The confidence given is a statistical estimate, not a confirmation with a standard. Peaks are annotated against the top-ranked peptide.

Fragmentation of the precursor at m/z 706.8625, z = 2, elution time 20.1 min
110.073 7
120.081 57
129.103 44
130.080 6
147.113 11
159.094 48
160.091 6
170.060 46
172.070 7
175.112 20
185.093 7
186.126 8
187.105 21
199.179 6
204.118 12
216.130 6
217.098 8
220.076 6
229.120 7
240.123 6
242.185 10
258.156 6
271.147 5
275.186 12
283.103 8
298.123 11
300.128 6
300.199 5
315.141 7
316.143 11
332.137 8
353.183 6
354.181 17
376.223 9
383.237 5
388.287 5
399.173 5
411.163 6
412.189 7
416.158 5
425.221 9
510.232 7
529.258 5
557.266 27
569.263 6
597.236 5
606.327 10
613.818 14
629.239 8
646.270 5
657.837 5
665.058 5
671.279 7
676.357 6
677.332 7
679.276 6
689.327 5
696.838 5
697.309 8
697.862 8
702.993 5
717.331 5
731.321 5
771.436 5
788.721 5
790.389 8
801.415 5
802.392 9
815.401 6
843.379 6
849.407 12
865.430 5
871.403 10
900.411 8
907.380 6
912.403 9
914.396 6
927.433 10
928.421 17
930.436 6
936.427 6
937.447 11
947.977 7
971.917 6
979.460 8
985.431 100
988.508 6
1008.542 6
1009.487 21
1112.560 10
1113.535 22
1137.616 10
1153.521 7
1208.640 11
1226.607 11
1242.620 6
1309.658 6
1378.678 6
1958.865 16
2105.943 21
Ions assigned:
y3 +SYR: 425.221
y7: 871.403
y8 +G: 928.421
y9 +G: 985.431
y10 +K: 1113.535
y10²⁺: 557.266
y11 +L: 1226.607
y11²⁺: 613.818
b2 +SV: 187.105
b10: 988.508
precursor-H2O²⁺: 697.862
immonium F: 120.081
Candidate sequences:
1. SVLKGGPFSDSYR (prob. 99%)
Molecular formula: C63H97N17O20
Error: +0.6 ppm
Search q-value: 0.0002
Species: Homo sapiens
Precursor neutral mass: 1411.710 Da

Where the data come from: The study's record names Homo sapiens and Trypanosoma cruzi cruzi. Proteins were digested with trypsin. Note that the instrument was TripleTOF 6600.